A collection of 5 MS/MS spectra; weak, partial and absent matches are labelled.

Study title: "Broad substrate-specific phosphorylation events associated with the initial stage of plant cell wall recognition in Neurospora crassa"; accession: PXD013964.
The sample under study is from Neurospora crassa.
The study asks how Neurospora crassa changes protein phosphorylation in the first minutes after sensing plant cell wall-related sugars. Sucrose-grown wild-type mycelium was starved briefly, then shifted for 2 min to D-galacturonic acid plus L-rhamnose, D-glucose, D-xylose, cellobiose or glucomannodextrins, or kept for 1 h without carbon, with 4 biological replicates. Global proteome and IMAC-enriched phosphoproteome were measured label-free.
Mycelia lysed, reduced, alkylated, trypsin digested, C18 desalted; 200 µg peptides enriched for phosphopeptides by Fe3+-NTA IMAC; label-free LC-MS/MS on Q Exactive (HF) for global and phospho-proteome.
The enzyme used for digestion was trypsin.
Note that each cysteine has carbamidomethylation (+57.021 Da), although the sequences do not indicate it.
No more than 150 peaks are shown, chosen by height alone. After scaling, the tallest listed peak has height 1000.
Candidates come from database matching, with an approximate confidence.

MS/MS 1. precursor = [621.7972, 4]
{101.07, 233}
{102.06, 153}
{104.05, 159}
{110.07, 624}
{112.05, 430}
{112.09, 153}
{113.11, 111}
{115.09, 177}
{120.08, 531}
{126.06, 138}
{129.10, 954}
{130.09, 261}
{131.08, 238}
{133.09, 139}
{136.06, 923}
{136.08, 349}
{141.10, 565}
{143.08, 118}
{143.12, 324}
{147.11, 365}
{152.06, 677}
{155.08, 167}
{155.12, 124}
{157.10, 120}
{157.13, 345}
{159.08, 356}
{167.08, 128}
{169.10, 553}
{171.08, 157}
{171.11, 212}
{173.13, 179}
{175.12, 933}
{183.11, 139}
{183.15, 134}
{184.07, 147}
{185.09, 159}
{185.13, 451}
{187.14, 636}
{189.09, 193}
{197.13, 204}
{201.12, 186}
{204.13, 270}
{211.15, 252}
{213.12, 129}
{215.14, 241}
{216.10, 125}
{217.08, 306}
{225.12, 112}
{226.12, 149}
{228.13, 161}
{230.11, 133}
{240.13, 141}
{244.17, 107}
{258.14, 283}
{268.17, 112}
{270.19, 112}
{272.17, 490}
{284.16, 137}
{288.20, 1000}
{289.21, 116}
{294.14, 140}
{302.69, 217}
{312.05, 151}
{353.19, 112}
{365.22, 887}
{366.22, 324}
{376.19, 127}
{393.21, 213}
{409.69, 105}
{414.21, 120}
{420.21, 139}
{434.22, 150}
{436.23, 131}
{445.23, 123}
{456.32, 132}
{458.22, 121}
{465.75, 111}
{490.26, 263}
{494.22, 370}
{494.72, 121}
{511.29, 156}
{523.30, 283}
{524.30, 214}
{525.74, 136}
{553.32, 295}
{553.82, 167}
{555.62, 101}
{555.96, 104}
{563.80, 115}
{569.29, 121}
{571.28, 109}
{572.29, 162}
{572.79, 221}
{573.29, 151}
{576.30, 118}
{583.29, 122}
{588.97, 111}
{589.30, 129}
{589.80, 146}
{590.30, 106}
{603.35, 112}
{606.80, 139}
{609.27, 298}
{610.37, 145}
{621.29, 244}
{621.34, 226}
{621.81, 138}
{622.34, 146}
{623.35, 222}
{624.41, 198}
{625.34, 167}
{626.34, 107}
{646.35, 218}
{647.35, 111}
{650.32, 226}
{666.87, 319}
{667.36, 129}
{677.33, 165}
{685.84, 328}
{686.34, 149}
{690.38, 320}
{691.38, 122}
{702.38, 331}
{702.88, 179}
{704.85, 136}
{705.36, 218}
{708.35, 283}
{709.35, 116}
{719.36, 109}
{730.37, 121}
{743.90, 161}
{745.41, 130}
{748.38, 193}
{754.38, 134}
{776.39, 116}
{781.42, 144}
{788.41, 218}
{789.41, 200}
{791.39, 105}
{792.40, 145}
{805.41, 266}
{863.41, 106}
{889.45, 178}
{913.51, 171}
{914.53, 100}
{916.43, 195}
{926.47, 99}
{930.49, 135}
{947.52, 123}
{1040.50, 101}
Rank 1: RLS(+79.97)TAVTDSGAAAVGNQDSLSDIR
Match probability: 0.70
Other possibilities: RLST(+79.97)AVTDSGAAAVGNQDSLSDIR (0.20)
The doubt is over which residue is modified.
Precursor neutral mass: 2483.160 Da
Peak assignments (first sequence): y1 175.12 | y2 288.20 | y4 490.26 | y5 603.35 | y6 690.38 | y7 805.41 | b2 270.19 | b5 609.27 | b6 708.35 | y8-NH3 916.43 | b6-H3PO4 610.37 | b7-H2O 791.39 | b10-H2O++ 525.74 | imm Q 101.07 | imm R-NH3 112.09 | y2 isotope 289.21 | b6 isotope 709.35

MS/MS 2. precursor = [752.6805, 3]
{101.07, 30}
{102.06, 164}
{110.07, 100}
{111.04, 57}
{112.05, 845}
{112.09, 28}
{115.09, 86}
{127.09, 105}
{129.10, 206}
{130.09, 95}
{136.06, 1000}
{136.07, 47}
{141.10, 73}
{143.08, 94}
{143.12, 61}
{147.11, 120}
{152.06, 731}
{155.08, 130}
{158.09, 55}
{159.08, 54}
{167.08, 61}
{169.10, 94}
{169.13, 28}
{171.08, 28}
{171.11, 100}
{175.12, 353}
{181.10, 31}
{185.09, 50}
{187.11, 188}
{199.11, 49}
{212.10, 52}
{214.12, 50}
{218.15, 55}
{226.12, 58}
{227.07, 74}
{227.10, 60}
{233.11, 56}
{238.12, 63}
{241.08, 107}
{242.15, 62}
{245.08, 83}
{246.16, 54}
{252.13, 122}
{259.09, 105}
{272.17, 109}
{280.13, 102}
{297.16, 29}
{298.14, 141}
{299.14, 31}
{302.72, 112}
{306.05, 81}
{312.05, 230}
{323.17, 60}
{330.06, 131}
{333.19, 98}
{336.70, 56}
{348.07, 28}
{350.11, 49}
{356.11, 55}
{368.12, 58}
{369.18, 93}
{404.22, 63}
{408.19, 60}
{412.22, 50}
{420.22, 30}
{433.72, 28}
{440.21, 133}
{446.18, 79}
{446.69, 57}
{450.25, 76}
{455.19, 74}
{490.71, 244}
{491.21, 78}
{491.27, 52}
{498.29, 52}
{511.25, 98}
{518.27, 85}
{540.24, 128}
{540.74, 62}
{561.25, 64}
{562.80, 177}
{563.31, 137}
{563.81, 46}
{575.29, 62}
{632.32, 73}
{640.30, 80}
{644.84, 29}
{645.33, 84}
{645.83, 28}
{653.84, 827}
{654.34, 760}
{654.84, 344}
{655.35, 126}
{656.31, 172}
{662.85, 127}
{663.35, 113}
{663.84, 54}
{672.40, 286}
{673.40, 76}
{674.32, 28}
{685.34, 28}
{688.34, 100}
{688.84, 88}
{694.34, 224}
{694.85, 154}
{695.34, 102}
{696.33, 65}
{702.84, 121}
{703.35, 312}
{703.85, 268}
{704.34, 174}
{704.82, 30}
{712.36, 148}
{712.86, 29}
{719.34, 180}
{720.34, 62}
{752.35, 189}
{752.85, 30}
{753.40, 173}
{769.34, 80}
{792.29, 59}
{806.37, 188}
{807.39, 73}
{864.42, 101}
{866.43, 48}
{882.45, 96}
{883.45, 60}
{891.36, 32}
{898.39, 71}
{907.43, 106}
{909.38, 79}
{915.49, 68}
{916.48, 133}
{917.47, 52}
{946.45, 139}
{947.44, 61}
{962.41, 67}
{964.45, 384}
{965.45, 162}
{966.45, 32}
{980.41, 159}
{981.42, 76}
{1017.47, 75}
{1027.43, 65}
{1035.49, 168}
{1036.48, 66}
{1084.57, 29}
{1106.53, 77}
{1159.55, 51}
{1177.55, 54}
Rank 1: VST(+79.97)PSGGGSVAVAAAGTSSNNASAR
Match probability: 0.75
Other possibilities: VSTPS(+79.97)GGGSVAVAAAGTSSNNASAR (0.10); VS(+79.97)TPSGGGSVAVAAAGTSSNNASAR (0.05)
The doubt is over which residue is modified.
Precursor neutral mass: 2255.020 Da
Peak assignments (first sequence): y1 175.12 | y2 246.16 | y3 333.19 | y4 404.22 | y5 518.27 | y6 632.32 | y7 719.34 | y8 806.37 | y9 907.43 | y10 964.45 | y11 1035.49 | y12 1106.53 | y13 1177.55 | b2 187.11 | b3 368.12 | b10 909.38 | b11 980.41 | y1-NH3 158.09 | y10-H2O 946.45 | y11-H2O 1017.47 | y13-H2O 1159.55 | b2-H2O 169.10 | b3-H2O 350.11 | b6-H3PO4 511.25 | b9-H2O 792.29 | b10-H2O 891.36 | b11-H2O 962.41 | internal-AAA 214.12 | internal-AVA 242.15 | internal-PSGG 299.14 | imm R-NH3 112.09 | y7 isotope 720.34 | y10 isotope 965.45 | y10 2nd isotope 966.45 | b11 isotope 981.42

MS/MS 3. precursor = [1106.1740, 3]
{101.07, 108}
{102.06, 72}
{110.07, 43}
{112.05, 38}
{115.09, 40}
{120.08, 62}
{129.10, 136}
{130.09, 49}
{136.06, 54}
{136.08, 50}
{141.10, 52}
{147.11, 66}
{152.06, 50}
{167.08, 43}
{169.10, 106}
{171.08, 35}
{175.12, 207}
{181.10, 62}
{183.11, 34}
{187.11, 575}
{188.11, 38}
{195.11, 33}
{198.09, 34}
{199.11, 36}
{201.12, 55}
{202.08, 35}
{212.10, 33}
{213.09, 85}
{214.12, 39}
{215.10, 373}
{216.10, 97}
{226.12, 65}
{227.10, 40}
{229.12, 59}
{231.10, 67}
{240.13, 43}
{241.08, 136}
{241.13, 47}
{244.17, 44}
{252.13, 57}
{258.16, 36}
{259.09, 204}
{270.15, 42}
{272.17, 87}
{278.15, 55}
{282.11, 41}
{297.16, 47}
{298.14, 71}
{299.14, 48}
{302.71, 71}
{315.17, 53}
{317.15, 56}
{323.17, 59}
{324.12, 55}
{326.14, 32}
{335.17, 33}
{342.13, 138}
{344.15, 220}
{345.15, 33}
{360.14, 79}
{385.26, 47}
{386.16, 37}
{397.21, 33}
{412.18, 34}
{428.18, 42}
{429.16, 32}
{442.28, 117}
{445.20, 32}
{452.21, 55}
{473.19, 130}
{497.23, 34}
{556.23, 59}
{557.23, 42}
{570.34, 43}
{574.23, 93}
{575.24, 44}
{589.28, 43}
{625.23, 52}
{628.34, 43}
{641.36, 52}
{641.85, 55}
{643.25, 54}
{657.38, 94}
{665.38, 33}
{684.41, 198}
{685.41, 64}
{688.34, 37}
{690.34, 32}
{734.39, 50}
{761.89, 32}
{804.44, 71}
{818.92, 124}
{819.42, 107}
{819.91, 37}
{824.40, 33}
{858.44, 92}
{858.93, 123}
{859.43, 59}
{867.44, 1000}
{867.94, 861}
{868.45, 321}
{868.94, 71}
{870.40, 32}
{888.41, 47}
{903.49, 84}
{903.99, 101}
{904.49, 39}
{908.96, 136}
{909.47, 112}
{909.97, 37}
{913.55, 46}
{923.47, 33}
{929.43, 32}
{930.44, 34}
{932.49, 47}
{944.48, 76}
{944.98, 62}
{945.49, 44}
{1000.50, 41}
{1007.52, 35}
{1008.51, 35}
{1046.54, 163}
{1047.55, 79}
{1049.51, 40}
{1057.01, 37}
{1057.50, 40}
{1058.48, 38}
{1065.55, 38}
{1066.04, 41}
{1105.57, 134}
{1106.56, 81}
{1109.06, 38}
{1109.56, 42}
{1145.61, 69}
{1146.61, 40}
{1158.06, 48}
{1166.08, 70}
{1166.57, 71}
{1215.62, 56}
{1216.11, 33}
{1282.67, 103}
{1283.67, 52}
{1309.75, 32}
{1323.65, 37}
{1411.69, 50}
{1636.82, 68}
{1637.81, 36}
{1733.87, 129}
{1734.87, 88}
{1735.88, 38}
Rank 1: DVEETSQVNSLEAT(+79.97)PPQEHVNQFSQGPLR
Match probability: 0.98
Other possibilities: none close
Share of listed intensity explained: 70%; Backbone bonds with an ion: 16 of 28; Precursor neutral mass: 3315.500 Da; Order not fixed by the main ion series: D1-V2, S6-T14, P16-E18, P27-L28
Peak assignments: y1 175.12 | y3 385.26 | y4 442.28 | y5 570.34 | y6 657.38 | y7 804.44 | y8 932.49 | y9 1046.54 | y10 1145.61 | y11 1282.67 | y14 1636.82 | y14++ 818.92 | y15 1733.87 | y15++ 867.44 | b2 215.10 | b3 344.15 | b4 473.19 | b5 574.23 | y13-NH3++ 761.89 | y15-H2O++ 858.44 | y15-NH3++ 858.93 | y16-H3PO4++ 908.96 | y17-H3PO4++ 944.48 | y19-H3PO4++ 1065.55 | y20-H3PO4++ 1109.06 | y21-H3PO4++ 1166.08 | y22-H3PO4++ 1215.62 | b3-H2O 326.14 | b5-H2O 556.23 | b6-H2O 643.25 | a2 187.11 | a4 445.20 | internal-SL-H2O 183.11 | internal-PP 195.11 | internal-SQ-H2O 198.09 | internal-SL 201.12 | internal-NS 202.08 | internal-ET-H2O 213.09 | internal-VN 214.12 | internal-SQ 216.10 | internal-PQ 226.12 | internal-VE 229.12 | internal-ET 231.10 | internal-EE-H2O 241.08 | internal-EE 259.09 | internal-SQV-H2O 297.16 | internal-TSQ-H2O 299.14 | internal-SQV 315.17 | internal-TSQ 317.15 | internal-PPQ 323.17 | internal-EET-H2O 342.13 | internal-EET 360.14 | internal-PPQE 452.21 | internal-PPQEH 589.28 | internal-PPQEHV 688.34 | imm Q 101.07 | imm E 102.06 | imm H 110.07 | imm F 120.08 | a2 isotope 188.11 | b3 isotope 345.15 | b5-H2O isotope 557.23 | b5 isotope 575.24 | y14++ isotope 819.42 | y14++ 2nd isotope 819.91 | y15-NH3++ isotope 859.43 | y15++ isotope 867.94 | y15++ 2nd isotope 868.45 | y15++ 3rd isotope 868.94 | y16-H3PO4++ isotope 909.47 | y16-H3PO4++ 2nd isotope 909.97 | y17-H3PO4++ isotope 944.98 | y17-H3PO4++ 2nd isotope 945.49 | y9 isotope 1047.55 | y20-H3PO4++ isotope 1109.56 | y10 isotope 1146.61 | y11 isotope 1283.67 | y15 isotope 1734.87 | y15 2nd isotope 1735.88

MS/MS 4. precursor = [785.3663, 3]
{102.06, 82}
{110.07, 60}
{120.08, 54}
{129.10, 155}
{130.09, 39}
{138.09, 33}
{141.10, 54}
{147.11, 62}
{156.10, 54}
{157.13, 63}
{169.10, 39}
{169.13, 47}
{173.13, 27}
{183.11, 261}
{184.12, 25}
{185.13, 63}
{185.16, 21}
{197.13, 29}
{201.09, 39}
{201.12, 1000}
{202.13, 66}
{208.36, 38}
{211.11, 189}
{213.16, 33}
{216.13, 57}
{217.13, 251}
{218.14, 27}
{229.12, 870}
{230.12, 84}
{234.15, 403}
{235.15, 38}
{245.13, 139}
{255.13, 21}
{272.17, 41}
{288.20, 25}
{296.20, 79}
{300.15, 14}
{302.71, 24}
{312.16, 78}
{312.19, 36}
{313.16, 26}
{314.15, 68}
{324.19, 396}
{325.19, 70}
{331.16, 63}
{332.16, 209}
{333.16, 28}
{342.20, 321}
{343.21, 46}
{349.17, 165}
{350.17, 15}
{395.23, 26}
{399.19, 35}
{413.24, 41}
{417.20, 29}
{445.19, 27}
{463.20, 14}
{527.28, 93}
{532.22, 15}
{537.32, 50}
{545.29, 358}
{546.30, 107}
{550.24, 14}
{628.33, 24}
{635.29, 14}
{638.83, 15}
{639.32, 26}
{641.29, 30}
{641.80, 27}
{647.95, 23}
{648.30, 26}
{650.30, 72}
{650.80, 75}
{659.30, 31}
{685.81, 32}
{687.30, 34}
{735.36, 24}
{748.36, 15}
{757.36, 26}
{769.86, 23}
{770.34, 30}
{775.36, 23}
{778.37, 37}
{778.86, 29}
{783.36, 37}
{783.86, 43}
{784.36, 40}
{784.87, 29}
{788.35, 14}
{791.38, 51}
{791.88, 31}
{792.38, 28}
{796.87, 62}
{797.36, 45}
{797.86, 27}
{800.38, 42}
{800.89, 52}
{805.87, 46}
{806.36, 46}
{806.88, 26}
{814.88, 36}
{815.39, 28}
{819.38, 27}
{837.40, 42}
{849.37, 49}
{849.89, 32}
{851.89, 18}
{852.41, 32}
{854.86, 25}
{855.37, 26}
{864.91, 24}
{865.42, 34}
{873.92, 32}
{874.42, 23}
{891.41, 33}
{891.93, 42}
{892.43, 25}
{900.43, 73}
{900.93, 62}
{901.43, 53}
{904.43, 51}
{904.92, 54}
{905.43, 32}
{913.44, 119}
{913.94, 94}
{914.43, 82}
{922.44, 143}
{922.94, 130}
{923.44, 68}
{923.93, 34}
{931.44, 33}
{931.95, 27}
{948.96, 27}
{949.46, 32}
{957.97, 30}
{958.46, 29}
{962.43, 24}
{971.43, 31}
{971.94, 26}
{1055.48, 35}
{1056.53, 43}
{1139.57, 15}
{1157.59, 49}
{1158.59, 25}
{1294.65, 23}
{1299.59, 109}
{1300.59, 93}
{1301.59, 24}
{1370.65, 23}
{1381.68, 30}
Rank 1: EVLAPFSMSHTNGRTT(+79.97)PVDSK
Match probability: 0.85
Other possibilities: EVLAPFSMSHTNGRT(+79.97)TPVDSK (0.10)
The doubt is over which residue is modified.
Share of listed intensity explained: 66%; Backbone bonds with an ion: 8 of 20; Precursor neutral mass: 2353.077 Da; Order not fixed by the main ion series: E1-V2, P5-F6, S7-T16, P17-V18
Peak assignments (first sequence): y1 147.11 | y2 234.15 | y3 349.17 | y5 545.29 | y15++ 849.37 | y17++ 971.43 | b2 229.12 | b3 342.20 | b4 413.24 | y1-H2O 129.10 | y1-NH3 130.09 | y2-H2O 216.13 | y3-H2O 331.16 | y5-H2O 527.28 | y6-H3PO4 628.33 | y11-H3PO4 1157.59 | y12-H3PO4 1294.65 | y13-H3PO4 1381.68 | y15-H3PO4++ 800.38 | y16-H3PO4++ 873.92 | y17-H3PO4++ 922.44 | y17-H2O++ 962.43 | y18-H3PO4++ 957.97 | b2-H2O 211.11 | b3-H2O 324.19 | b4-H2O 395.23 | a1 102.06 | a2 201.12 | internal-AP-CO 141.10 | internal-LA-CO 157.13 | internal-AP 169.10 | internal-PV-CO 169.13 | internal-LA 185.13 | internal-VL-CO 185.16 | internal-PV 197.13 | internal-VL 213.16 | internal-PF-CO 217.13 | internal-PF 245.13 | internal-PVD 312.16 | internal-PFS 332.16 | internal-PVDS 399.19 | internal-PFSM 463.20 | internal-PFSMS 550.24 | imm H 110.07 | imm F 120.08 | a2 isotope 202.13 | internal-PF-CO isotope 218.14 | b2 isotope 230.12 | y2 isotope 235.15 | internal-PVD isotope 313.16 | b3-H2O isotope 325.19 | internal-PFS isotope 333.16 | b3 isotope 343.21 | y3 isotope 350.17 | y5 isotope 546.30 | y15-H3PO4++ isotope 800.89 | y16-H3PO4++ isotope 874.42 | y17-H3PO4++ isotope 922.94 | y17-H3PO4++ 2nd isotope 923.44 | y18-H3PO4++ isotope 958.46 | y17++ isotope 971.94 | y11-H3PO4 isotope 1158.59

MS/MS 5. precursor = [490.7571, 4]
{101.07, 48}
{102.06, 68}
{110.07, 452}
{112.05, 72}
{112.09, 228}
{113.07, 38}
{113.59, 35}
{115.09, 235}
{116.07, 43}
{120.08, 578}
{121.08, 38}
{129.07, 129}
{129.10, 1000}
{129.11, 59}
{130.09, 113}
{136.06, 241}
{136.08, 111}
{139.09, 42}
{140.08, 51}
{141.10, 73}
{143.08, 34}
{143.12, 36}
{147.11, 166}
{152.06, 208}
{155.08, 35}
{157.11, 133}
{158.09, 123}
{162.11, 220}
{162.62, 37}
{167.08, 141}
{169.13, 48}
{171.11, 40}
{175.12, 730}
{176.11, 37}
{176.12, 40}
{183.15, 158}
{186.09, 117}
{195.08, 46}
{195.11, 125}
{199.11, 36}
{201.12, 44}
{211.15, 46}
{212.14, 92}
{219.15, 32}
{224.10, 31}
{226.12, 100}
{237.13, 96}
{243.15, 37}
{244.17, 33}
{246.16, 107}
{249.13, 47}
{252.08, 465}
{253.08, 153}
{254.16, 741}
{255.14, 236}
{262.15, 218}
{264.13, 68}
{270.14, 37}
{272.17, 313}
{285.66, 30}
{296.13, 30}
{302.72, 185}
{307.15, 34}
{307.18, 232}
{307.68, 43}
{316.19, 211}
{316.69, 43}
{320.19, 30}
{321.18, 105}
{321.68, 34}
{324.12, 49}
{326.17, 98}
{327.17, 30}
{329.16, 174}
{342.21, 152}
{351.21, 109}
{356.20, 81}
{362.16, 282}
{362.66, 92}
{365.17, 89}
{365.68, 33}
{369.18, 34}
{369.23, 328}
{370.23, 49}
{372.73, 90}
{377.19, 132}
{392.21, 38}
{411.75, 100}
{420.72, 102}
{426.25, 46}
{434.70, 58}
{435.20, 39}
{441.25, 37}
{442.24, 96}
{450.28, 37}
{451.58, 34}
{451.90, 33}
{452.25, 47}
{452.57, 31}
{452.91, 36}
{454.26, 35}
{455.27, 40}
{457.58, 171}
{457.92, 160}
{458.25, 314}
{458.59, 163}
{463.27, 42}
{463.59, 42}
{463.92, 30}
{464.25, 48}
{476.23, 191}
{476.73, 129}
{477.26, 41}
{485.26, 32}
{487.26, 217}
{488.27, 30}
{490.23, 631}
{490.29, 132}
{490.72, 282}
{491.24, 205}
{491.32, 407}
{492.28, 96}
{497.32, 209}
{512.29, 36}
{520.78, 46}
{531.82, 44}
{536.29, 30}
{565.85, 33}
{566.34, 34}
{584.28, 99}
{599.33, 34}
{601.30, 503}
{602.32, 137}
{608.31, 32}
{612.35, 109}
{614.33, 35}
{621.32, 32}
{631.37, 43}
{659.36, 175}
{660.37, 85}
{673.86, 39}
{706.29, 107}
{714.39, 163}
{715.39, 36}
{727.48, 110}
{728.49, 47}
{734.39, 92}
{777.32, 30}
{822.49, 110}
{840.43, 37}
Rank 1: RPPPPS(+79.97)PEISPLDKPPR
Match probability: 0.99
Other possibilities: none close
Share of listed intensity explained: 24%; Backbone bonds with an ion: 9 of 16; Precursor neutral mass: 1958.999 Da; Order not fixed by the main ion series: R1-P2, P4-I9, P11-L12
Peak assignments: y1 175.12 | y2 272.17 | y3 369.23 | y4 497.32 | y5 612.35 | y7 822.49 | y7++ 411.75 | y8++ 455.27 | b2 254.16 | b3 351.21 | b3++ 176.11 | y1-H2O 157.11 | y1-NH3 158.09 | y2-NH3 255.14 | y12-H3PO4++ 659.36 | b2-NH3 237.13 | b7-H3PO4++ 356.20 | b8-H3PO4 840.43 | b8-H3PO4++ 420.72 | b9-H3PO4++ 477.26 | b10-H3PO4++ 520.78 | a1 129.11 | internal-PLD 326.17 | imm E 102.06 | imm R-NH3 112.09 | y3 isotope 370.23